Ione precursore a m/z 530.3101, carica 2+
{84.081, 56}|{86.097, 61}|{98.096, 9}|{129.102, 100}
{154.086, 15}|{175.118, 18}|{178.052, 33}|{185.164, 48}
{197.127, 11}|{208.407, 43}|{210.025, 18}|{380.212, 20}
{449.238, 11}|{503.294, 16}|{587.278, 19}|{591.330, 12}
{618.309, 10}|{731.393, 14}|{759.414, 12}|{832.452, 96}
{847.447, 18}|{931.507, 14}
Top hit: KVTLDINTR
Reliability: near certain, 99%
Other candidates: none found
Mods: none; Molecular formula: C45H82N14O15; Explained intensity: 44%; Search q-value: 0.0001; Neutral mass: 1058.606 Da; Order taken from the database: I6-T8
Explained peaks: y1 = 175.12; y4 = 503.29; y5 = 618.31; y6 = 731.39; y7 = 832.45; y8 = 931.51; imm K-NH3 = 84.08; imm L/I = 86.10

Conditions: Species: Amycolatopsis mediterranei S699. Experimental condition: material: cells. Proteins were subjected to digestion with trypsin. Spectra were acquired on Q Exactive.